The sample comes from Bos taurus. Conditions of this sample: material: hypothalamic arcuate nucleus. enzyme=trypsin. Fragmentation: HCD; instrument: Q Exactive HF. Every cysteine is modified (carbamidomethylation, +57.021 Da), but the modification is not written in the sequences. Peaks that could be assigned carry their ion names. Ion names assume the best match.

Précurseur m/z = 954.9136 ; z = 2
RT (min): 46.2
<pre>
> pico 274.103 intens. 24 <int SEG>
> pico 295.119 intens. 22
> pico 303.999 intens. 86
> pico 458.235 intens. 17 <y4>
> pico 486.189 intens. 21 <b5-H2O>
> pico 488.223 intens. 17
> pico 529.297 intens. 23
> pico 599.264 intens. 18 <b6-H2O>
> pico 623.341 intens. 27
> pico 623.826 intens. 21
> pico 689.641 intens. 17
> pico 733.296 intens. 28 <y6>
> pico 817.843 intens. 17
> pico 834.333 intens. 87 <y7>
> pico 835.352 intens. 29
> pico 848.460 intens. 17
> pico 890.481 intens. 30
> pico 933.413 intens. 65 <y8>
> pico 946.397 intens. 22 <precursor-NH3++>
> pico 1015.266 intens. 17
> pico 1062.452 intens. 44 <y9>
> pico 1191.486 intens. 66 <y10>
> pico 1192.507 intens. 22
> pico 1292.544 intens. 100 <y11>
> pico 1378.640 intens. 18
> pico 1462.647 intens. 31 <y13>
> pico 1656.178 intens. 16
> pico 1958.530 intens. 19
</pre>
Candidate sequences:
#1 ETSEGLTEEVTCDEGPR (99%)
PTMs: only the fixed ones; Error: +3.8 ppm; Share of listed intensity explained: 57%; Cleavages seen: 8 of 16; Source protein: Ankyrin 2 (ANK2, A0AAA9T728); Position in protein: 2386-2402; Observed mass: 1907.813 Da; Residues the ladder does not order: E1-E4, G5-L6, C12-D13, E14-R17